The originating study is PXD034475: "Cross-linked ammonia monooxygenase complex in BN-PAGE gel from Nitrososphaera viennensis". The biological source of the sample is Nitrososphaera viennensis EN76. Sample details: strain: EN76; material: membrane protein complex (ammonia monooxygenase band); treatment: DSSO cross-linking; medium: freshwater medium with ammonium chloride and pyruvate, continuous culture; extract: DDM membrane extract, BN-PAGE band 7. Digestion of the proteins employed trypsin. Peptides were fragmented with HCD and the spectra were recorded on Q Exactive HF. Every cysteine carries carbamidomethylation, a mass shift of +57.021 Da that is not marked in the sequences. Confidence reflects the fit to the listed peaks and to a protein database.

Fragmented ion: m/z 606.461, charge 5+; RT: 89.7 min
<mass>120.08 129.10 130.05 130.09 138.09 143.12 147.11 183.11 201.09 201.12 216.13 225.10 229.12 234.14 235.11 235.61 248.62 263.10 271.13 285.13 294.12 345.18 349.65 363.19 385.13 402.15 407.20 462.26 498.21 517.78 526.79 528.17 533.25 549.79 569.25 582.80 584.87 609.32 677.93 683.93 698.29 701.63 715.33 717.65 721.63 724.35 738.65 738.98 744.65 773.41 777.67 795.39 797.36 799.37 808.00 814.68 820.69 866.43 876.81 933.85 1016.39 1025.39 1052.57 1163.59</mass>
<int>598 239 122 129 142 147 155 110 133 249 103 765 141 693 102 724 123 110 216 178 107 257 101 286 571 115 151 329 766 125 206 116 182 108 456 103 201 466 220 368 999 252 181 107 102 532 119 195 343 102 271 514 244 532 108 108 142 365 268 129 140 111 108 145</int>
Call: SHCIAEVENDEM[Oxidation]PADLPSLAADFVESK with a calcium ion in place of two protons (+37.947 Da) (unlocalised)
Confidence in the match: good
Protein: Albumin (ALB, P02768)
Organism: Homo sapiens
Precursor neutral mass: 3027.269 Da
What each peak is:
120.08,immonium F
129.10,y1-H2O
130.09,y1-NH3
147.11,y1
183.11,internal SL-H2O
201.09,internal AE
201.12,internal SL
216.13,y2-H2O
225.10,b2
229.12,internal EV
234.14,y2
235.11,internal DF-CO
263.10,internal DF
285.13,b5^2
345.18,y3-H2O
349.65,b6^2
363.19,y3
385.13,b3
462.26,y4
498.21,b4
569.25,b5
609.32,y5
698.29,b6
715.33,y13^2
724.35,y6
795.39,y7
797.36,b7
799.37,y15^2
866.43,y8
876.81,b15^2
1016.39,b18-H2O^2
1025.39,b18^2
1163.59,y11